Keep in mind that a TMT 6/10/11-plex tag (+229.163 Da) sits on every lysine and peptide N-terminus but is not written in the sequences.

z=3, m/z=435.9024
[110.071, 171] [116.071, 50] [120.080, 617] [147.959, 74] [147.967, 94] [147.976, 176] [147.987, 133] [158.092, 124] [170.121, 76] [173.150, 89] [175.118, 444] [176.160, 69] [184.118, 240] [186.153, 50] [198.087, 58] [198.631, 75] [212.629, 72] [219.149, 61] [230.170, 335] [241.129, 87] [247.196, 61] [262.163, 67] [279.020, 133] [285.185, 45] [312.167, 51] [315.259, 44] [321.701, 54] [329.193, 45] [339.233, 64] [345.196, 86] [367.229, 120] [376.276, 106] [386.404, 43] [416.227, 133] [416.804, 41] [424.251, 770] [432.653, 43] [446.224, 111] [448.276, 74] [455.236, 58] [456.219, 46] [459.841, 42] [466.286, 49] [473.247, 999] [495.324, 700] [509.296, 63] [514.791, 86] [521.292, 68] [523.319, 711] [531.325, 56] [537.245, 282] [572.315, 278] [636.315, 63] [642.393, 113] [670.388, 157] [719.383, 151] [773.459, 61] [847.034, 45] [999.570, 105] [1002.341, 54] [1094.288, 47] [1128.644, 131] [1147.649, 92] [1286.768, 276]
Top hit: HGVFVGSAM[Oxidation]R, 0.99
Mods: oxidation on M9 | Formula: C54[13C]4H93N16[15N]O15S | Intensity explained: 67% | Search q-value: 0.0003
Peak labels:
ion	m/z
y1	175.118
y5	537.245
y6	636.315
b1	367.229
b1++	184.118
b2	424.251
b2++	212.629
b3	523.319
b3++	262.163
b4	670.388
y1-NH3	158.092
y3-CH4SO	329.193
y4-CH4SO	416.227
y5-CH4SO	473.247
y6-CH4SO	572.315
y7-CH4SO	719.383
a1	339.233
a3	495.324
a4	642.393
H immonium	110.071
F immonium	120.080
whole tag	230.170

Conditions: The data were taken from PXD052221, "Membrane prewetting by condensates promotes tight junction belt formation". Organism(s): Canis lupus familiaris. The sample: strain: MDCK-II. The protease used was trypsin. Acquisition was done on Orbitrap Fusion Lumos.